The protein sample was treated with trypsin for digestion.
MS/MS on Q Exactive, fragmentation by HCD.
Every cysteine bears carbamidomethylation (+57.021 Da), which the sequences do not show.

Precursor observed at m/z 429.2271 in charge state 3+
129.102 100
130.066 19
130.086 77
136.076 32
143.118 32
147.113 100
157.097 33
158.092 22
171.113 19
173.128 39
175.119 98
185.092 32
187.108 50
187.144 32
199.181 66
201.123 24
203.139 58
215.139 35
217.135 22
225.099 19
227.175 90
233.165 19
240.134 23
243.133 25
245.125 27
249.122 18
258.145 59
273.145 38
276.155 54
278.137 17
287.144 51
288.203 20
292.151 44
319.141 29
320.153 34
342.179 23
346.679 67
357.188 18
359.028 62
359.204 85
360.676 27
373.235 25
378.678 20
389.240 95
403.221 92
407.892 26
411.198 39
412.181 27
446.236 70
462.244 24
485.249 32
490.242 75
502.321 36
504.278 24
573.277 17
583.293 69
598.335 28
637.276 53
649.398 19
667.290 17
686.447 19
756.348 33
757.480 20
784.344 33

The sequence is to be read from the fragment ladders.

The precursor appears at m/z 429.2271 with charge 3+; its neutral mass is 1284.659 Da.

The y-ion series, read from the C-terminus, with a start of 19.018 (water plus a proton):
y1 147.113: +128.095 = K
y2 276.155: +129.042 = E
y3 389.240: +113.085 = L/I
y4 502.321: +113.081 = L/I
y5 649.398: +147.077 = F
From the last y ion up to MH+: 636.27 = a stretch that the mass alone does not identify

b ladder, starting at 1.007 for a proton, read from the N-terminus:
b ion 490.242: +489.235 = a stretch that the mass alone does not identify
b ion 637.276: +147.034 = M(+15.99)
b ion 784.344: +147.068 = F

Result: [489.235 Da]M[+15.9949]FLLEK, incomplete where a mass is shown. Mass does not tell L from I, so L stands for either.

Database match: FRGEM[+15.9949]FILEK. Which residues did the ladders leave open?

489.235 Da is FRGE, whose residues add up to 489.234.
Its calculated mass is 1284.654 Da, and the precursor gives 1284.659.

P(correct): 99%
Peak identities: 129.102 y1-H2O | 147.113 y1 | 389.240 y3 | 130.086 y1-NH3 | 490.242 b4 | 258.145 y2-H2O | 276.155 y2 | 637.276 b5 | 502.321 y4 | 756.348 a6 | 784.344 b6 | 319.141 b5++ | 407.892 prec-CH4SO+++ | 462.244 a4 | 649.398 y5 | 130.066 y2-NH3++ | 573.277 b5-CH4SO